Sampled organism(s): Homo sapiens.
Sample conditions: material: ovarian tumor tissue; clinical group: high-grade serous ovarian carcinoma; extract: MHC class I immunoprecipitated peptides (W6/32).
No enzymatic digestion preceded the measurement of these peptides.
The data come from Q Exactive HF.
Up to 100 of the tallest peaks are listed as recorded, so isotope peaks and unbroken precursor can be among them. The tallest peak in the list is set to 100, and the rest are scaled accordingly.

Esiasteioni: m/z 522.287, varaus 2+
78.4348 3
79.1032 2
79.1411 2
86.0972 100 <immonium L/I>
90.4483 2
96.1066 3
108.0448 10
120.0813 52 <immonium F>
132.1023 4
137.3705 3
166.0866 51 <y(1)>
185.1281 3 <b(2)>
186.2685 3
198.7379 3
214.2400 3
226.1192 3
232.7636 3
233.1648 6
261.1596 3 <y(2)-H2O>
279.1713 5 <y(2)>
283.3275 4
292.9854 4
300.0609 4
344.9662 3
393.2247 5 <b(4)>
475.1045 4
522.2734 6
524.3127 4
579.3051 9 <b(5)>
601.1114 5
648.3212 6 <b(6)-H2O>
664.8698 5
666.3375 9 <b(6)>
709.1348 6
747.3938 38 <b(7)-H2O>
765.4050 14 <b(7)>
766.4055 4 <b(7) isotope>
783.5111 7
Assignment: ALAHWSVIF - good
Modified residues: none | Formula: C52H74N12O11 | Calculated monoisotopic mass: 1042.5600 Da | Explained intensity: 75% | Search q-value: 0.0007 | Protein's organism: Homo sapiens | Residues the ladder does not order: A1-L2, A3-H4